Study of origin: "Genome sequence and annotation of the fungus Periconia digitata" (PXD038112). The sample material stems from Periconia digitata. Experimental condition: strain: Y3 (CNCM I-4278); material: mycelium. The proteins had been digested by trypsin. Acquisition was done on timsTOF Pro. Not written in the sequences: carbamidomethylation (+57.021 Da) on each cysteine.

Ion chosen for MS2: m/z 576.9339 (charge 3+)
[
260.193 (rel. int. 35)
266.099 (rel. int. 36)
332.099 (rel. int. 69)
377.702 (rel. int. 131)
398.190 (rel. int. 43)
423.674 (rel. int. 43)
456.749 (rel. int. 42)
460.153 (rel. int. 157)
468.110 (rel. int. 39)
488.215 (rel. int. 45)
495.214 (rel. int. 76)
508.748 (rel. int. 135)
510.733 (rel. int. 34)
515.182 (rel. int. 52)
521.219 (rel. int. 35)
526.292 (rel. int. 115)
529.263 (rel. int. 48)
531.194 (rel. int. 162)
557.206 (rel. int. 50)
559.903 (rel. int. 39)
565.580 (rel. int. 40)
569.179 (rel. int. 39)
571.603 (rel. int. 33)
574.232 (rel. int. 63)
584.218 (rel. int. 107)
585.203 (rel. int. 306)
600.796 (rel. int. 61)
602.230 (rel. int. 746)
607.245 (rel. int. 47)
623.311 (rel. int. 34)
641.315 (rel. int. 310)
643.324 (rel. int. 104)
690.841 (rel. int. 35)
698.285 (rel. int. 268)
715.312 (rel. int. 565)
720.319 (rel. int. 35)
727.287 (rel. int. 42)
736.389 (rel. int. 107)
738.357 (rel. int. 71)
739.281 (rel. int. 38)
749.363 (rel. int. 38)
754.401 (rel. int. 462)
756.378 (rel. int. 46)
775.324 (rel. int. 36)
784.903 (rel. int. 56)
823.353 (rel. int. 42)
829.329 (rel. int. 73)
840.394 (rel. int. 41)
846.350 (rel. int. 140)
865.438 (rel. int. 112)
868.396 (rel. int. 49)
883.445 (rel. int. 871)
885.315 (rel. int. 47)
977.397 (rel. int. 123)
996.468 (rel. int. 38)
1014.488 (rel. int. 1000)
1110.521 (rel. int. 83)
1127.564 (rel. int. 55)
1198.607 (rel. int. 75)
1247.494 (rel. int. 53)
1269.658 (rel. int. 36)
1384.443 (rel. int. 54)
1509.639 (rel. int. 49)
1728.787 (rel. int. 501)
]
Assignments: 260.19 = y2, 526.29 = y4, 641.32 = y5, 754.40 = y6, 377.70 = y6++, 883.45 = y7, 1014.49 = y8, 1127.56 = y9, 1198.61 = y10, 1269.66 = y11, 756.38 = y13++, 332.10 = b3, 460.15 = b4, 531.19 = b5, 602.23 = b6, 715.31 = b7, 846.35 = b8, 623.31 = y5-H2O, 736.39 = y6-H2O, 865.44 = y7-H2O, 996.47 = y8-H2O, 1110.52 = y9-NH3, 690.84 = y12-NH3++, 584.22 = b6-H2O, 585.20 = b6-NH3, 698.29 = b7-NH3, 829.33 = b8-NH3, 574.23 = a6, 1728.79 = parent, 495.21 = internal-IDEH
Putative peptide: CGNQAAIMEIDEHLK
Estimated confidence: confident
Mods: only the fixed ones
Formula: C71H117N21O25S2
Theoretical neutral mass: 1727.7971 Da
Mass error: -9.9 ppm
Matched intensity: 80%
Cleavages seen: 11 of 14
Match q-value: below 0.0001
From protein: Serine/threonine-protein phosphatase (PDIGIT_LOCUS1888, A0A9W4XEF6)
Protein positions: 288-302
Precursor neutral mass: 1727.780 Da
Order taken from the database: C1-G2, E12-H13, L14-K15